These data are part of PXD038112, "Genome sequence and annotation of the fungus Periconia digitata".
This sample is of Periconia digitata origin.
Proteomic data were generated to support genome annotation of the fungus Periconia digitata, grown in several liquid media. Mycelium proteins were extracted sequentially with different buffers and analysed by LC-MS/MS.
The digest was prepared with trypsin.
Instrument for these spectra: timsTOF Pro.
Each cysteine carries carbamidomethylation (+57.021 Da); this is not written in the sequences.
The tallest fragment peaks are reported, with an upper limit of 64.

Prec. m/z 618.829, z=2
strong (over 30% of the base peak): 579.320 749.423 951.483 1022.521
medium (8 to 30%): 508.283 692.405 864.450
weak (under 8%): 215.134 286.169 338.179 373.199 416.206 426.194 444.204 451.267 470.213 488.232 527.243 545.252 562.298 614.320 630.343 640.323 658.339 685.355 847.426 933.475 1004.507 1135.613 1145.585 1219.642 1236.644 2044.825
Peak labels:
mz,ion
215.13,b2+
338.18,y2+
451.27,y3+
488.23,b5+
508.28,y4+
527.24,b6-H2O+
545.25,b6+
562.30,y5-NH3+
579.32,y5+
630.34,a7+
640.32,b7-H2O+
658.34,b7+
692.41,y6+
749.42,y7+
847.43,y8-NH3+
864.45,y8+
933.48,y9-H2O+
951.48,y9+
1004.51,y10-H2O+
1022.52,y10+
1135.61,y11+
1236.64,precursor+
Match: TLASDGIAGLYR
Est. probability: 99%
Other contenders: n/a
Mods: none
Elemental formula: C54H89N15O18
Protein: ADP/ATP translocase (PDIGIT_LOCUS3987, A0A9W4U8G7)
Protein positions: 172-183
Organism: Periconia digitata
Measured neutral mass: 1235.643 Da